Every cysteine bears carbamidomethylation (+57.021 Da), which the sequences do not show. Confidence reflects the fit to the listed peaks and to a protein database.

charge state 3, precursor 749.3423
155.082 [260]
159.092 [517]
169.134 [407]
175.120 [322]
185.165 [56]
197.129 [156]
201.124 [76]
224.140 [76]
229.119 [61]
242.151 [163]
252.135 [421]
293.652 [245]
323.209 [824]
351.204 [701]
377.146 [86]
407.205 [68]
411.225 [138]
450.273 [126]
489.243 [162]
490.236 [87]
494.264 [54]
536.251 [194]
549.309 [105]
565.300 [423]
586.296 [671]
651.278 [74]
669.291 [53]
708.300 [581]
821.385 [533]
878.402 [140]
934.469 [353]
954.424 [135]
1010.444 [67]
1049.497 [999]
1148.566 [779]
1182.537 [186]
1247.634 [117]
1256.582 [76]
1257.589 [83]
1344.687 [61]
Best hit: KYDFDGLDLDWEYPGAADR (fairly high)
Molecular formula: C102H140N24O34
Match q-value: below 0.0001
Measured neutral mass: 2245.005 Da
Assignments:
155.082 [260] (internal-PG)
159.092 [517] (imm(W))
169.134 [407] (n/a)
175.120 [322] (y1)
185.165 [56] (n/a)
197.129 [156] (n/a)
201.124 [76] (internal-LD-CO)
224.140 [76] (n/a)
229.119 [61] (internal-LD)
242.151 [163] (n/a)
252.135 [421] (n/a)
293.652 [245] (y6++)
323.209 [824] (n/a)
351.204 [701] (n/a)
377.146 [86] (n/a)
407.205 [68] (n/a)
411.225 [138] (n/a)
450.273 [126] (n/a)
489.243 [162] (y5)
490.236 [87] (n/a)
494.264 [54] (n/a)
536.251 [194] (b4-H2O)
549.309 [105] (n/a)
565.300 [423] (n/a)
586.296 [671] (y6)
651.278 [74] (b5-H2O)
669.291 [53] (b5)
708.300 [581] (b6-H2O)
821.385 [533] (b7-H2O)
878.402 [140] (y8)
934.469 [353] (n/a)
954.424 [135] (b8)
1010.444 [67] (n/a)
1049.497 [999] (b9-H2O)
1148.566 [779] (n/a)
1182.537 [186] (b10)
1247.634 [117] (n/a)
1256.582 [76] (n/a)
1257.589 [83] (n/a)
1344.687 [61] (n/a)

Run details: Sampled organism(s): Bombyx mori. Recorded for this sample: material: whole animal; time: pupa, day 3 post-pupation; stage: pupa. Proteins were digested with trypsin. Instrument: Orbitrap Exploris 480 (fragmentation by HCD).